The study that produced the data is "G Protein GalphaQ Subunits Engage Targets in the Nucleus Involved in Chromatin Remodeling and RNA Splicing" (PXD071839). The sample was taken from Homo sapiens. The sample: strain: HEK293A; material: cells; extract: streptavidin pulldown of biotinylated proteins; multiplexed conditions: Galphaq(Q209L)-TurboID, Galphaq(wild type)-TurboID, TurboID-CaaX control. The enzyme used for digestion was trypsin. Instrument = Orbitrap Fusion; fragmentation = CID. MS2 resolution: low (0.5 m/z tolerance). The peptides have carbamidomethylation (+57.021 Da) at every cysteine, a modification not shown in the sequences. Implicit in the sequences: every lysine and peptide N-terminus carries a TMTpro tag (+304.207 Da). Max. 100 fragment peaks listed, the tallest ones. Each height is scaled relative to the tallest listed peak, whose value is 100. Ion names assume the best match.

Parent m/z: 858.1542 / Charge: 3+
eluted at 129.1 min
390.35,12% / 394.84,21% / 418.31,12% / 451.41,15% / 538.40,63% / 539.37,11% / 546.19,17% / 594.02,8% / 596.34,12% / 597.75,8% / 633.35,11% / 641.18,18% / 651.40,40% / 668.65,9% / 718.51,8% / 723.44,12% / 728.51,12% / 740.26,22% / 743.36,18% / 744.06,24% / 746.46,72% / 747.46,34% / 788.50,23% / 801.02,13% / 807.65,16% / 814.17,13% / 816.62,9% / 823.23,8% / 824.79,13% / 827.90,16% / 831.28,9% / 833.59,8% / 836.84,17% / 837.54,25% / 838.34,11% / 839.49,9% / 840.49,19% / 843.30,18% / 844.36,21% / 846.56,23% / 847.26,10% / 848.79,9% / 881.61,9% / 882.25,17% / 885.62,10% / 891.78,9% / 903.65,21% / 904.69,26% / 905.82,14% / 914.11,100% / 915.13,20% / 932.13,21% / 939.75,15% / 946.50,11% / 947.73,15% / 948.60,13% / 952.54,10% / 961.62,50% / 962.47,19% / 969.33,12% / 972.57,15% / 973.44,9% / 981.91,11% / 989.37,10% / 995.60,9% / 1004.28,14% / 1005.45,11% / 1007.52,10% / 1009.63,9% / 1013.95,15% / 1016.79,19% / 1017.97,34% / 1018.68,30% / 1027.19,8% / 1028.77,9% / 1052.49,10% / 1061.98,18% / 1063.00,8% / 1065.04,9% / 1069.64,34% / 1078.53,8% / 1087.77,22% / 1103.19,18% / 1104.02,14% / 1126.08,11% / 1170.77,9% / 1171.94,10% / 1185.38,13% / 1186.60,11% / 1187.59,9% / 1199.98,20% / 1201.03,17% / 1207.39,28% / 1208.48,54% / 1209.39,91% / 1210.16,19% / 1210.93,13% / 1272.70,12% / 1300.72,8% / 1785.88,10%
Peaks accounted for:
| m/z | ion |
|---|---|
| 390.35 | a(1) |
| 394.84 | y(4)++ |
| 418.31 | b(1) |
| 451.41 | y(1) |
| 538.40 | y(2) |
| 539.37 | y(2) 13C |
| 594.02 | y(8)++ |
| 633.35 | b(3) or y(3)-H2O |
| 651.40 | y(3) |
| 718.51 | a(4) |
| 728.51 | b(4)-H2O |
| 744.06 | y(11)++ |
| 746.46 | b(4) |
| 747.46 | b(4) 13C |
| 788.50 | y(4) |
| 801.02 | y(12)++ |
| 903.65 | y(5) |
| 914.11 | y(14)++ |
| 961.62 | b(15)++ |
| 972.57 | b(6) |
| 973.44 | b(6) 13C |
| 1017.97 | b(16)++ |
| 1087.77 | y(7) |
| 1272.70 | b(9) |
| 1300.72 | y(9) |
Assignment: IQSIPENSVNVAIDHLSK - very high
Calculated mass: 2571.4517 Da
Error: -4.3 ppm
Matched intensity: 35%
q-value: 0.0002
Source protein: A-kinase anchor protein 9 (AKAP9, Q99996)
Residues: 2443-2460
Species: Homo sapiens
Measured neutral mass: 2571.441 Da
Order not shown by the fragments: Q2-I4, P5-E6, S8-V9, A12-I13